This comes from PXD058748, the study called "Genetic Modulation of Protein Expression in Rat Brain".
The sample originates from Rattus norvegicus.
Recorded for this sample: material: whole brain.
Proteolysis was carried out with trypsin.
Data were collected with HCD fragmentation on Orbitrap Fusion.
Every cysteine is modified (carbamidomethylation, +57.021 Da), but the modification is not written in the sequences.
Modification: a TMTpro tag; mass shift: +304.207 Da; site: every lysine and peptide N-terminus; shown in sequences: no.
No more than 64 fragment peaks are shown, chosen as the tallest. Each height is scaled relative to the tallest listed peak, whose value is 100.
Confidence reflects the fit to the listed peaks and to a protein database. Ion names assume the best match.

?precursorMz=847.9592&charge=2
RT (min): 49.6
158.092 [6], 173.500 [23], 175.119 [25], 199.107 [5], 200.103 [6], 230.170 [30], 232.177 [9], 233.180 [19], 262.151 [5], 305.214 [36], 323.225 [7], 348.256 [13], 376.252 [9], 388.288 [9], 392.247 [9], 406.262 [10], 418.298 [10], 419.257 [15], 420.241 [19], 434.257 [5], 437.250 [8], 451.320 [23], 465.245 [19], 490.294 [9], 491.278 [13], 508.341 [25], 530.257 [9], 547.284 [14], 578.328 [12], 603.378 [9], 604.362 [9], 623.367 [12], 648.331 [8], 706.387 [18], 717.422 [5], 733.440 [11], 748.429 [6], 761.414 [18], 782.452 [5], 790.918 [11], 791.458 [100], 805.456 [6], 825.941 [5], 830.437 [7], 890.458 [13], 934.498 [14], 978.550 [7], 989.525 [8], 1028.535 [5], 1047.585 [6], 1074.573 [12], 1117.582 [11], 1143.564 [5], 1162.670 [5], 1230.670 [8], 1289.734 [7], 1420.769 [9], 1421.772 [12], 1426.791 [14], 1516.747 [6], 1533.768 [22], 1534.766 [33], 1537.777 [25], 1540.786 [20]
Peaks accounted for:
m/z 175.119: y1+
m/z 262.151: y2+
m/z 547.284: y5+
m/z 648.331: y6+
m/z 761.414: y7+
m/z 890.458: y8+
m/z 989.525: y9+
m/z 1117.582: y10+
m/z 1230.670: y11+
m/z 465.245: b1+
m/z 578.328: b2+
m/z 706.387: b3+
m/z 805.456: b4+
m/z 934.498: b5+
m/z 1047.585: b6+
m/z 158.092: y1-NH3+
m/z 530.257: y5-NH3+
m/z 437.250: a1+
m/z 305.214: whole tag
Putative peptide: CIQVEITPTSSR
Confidence in the match: secure
Modified residues: only the fixed ones | Formula: C65[13C]7H124N18[15N]2O24S | Intensity explained: 28% | Bond coverage: 9 of 11 | From protein: Hyccin PI4KA lipid kinase complex subunit 1 (Hycc1, A0ABK0M1U5) | Protein's organism: Rattus norvegicus | Measured neutral mass: 1693.904 Da | Residues whose order the peaks leave open: P8-S10